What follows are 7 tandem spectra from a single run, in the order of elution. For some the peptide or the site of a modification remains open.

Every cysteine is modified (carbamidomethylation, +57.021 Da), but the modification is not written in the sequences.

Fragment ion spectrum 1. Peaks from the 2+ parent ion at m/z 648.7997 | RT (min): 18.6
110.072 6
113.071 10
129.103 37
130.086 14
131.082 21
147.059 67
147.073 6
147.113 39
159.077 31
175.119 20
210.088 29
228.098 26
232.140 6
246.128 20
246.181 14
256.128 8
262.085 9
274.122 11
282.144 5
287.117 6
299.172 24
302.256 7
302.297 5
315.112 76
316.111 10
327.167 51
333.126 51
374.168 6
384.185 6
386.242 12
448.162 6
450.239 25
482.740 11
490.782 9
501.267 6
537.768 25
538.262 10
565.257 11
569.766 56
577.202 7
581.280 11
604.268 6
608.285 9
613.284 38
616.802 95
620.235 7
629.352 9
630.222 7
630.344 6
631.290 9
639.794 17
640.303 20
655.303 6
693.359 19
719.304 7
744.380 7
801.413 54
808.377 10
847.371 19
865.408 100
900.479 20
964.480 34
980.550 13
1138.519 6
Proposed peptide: ASCVGDK(me)DGM(ox)VK
P(correct): 75%
Close rivals: other - 25%
Peaks accounted for:
y1: 147.113
y2: 246.181
y4: 450.239
y5: 565.257
y10: 1138.519
y10 2+: 569.766
y11 2+: 613.284
b2: 159.077
b8: 847.371
y1-H2O: 129.103
y1-NH3: 130.086
y4-CH4SO: 386.242
y5-CH4SO: 501.267
y10-CH4SO 2+: 537.768
y11-CH4SO 2+: 581.280
y11-H2O 2+: 604.268
a2: 131.082
parent-CH4SO 2+: 616.802
parent-H2O 2+: 639.794

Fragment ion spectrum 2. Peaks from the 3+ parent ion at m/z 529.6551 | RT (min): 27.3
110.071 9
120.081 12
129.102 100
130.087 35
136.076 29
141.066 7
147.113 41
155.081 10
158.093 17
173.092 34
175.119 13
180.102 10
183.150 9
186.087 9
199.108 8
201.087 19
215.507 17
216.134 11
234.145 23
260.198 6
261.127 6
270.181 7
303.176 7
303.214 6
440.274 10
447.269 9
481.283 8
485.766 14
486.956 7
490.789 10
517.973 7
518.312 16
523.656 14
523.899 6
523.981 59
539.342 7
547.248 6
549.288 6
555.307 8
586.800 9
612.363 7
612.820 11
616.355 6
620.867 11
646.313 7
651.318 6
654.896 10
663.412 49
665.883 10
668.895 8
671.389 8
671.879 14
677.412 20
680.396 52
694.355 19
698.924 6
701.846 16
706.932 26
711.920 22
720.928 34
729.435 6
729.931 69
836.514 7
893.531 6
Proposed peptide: KVYLRPGRGVGGLSK
P(correct): 90%
Peaks accounted for:
y1: 147.113
y2: 234.145
y13 2+: 680.396
y14 2+: 729.931
y14 3+: 486.956
b12 2+: 620.867
b13 2+: 677.412
b14 2+: 720.928
y1-H2O: 129.102
y1-NH3: 130.087
y2-H2O: 216.134
y13-H2O 2+: 671.389
y13-NH3 2+: 671.879
b13-NH3 2+: 668.895
b14-H2O 2+: 711.920
parent-H2O 3+: 523.656
parent-NH3 3+: 523.981
int PG: 155.081
imm Y: 136.076
Apparently also in the isolation window: AEYDESGPSIVHRK (3+), giving b2 201.087, y2 303.214, y3 440.274, y4 539.342, y7 836.514, y8 893.531

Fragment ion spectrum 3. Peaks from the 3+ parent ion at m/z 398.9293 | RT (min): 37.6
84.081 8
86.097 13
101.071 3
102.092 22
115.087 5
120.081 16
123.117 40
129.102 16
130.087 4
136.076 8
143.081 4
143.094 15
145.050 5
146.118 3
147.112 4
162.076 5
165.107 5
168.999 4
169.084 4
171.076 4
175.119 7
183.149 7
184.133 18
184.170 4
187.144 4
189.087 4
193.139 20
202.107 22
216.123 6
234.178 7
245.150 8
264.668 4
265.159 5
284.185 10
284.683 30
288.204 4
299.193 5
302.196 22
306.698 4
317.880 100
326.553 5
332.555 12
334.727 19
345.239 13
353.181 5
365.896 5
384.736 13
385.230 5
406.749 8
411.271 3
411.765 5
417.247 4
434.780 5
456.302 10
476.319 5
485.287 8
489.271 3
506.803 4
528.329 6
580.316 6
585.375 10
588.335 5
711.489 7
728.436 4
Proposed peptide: none found

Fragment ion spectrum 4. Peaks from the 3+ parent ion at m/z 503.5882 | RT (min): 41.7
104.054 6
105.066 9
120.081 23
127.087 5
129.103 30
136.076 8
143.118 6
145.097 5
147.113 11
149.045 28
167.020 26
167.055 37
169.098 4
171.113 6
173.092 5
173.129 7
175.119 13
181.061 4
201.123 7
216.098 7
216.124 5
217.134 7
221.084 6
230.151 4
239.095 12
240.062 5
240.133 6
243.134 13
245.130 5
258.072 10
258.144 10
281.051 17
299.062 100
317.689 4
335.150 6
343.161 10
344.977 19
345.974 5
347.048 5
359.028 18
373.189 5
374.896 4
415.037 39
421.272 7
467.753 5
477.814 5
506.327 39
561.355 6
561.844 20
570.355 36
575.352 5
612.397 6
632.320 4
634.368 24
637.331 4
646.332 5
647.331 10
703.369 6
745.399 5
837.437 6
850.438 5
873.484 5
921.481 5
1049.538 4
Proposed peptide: no confident match

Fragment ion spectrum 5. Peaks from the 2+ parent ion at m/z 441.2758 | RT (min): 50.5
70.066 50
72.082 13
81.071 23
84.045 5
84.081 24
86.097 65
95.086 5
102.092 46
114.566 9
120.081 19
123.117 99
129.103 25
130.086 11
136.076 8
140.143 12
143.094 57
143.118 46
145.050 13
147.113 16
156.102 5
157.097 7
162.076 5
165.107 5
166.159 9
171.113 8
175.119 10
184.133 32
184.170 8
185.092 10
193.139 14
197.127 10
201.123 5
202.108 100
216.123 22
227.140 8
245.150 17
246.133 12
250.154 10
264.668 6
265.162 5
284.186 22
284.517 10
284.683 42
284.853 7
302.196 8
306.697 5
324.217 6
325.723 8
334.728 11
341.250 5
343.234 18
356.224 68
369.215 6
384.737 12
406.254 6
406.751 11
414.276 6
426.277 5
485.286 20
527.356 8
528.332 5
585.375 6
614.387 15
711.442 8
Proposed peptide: GLPSLAPVK
P(correct): 90%
Peaks accounted for:
y1: 147.113
y3: 343.234
y4: 414.276
y5: 527.356
y6: 614.387
y7: 711.442
y7 2+: 356.224
b2: 171.113
y1-H2O: 129.103
y1-NH3: 130.086
b3-H2O: 250.154
a2: 143.118
int PSLA: 369.215
imm P: 70.066
imm V: 72.082
imm K-NH3: 84.081
imm L/I: 86.097

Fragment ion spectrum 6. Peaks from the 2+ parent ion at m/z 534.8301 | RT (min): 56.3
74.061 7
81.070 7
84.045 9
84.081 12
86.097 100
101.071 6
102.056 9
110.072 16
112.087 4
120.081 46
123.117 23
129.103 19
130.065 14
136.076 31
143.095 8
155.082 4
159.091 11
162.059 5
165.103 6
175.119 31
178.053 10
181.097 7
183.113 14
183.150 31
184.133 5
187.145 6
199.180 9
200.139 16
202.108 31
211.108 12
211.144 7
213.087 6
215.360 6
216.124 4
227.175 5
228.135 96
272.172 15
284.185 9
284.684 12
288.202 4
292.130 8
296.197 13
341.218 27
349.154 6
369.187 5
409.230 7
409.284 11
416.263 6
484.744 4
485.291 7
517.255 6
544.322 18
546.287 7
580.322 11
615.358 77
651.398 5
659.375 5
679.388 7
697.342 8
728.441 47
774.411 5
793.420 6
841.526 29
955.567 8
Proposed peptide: no reliable match

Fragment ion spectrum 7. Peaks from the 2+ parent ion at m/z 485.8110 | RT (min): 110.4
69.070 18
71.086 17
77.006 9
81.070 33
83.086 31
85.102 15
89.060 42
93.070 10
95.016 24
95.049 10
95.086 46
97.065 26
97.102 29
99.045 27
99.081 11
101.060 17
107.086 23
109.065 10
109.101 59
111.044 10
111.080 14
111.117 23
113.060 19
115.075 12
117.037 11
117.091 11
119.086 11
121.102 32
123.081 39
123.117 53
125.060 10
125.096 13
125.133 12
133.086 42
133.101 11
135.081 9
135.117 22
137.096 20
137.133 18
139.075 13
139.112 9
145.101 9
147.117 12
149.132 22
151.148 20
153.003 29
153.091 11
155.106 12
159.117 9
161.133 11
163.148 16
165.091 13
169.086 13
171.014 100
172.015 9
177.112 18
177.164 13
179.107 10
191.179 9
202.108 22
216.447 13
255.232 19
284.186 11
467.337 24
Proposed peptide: unassigned

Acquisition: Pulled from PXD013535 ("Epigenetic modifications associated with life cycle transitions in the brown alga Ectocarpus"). Sample: Ectocarpus siliculosus. Recorded for this sample: strain: Ec32; material: histones from isolated nuclei; extract: acid-extracted histones, SDS-PAGE gel band, protease digest. The proteins were cleaved with trypsin. MS/MS on Q Exactive HF-X, fragmentation by HCD.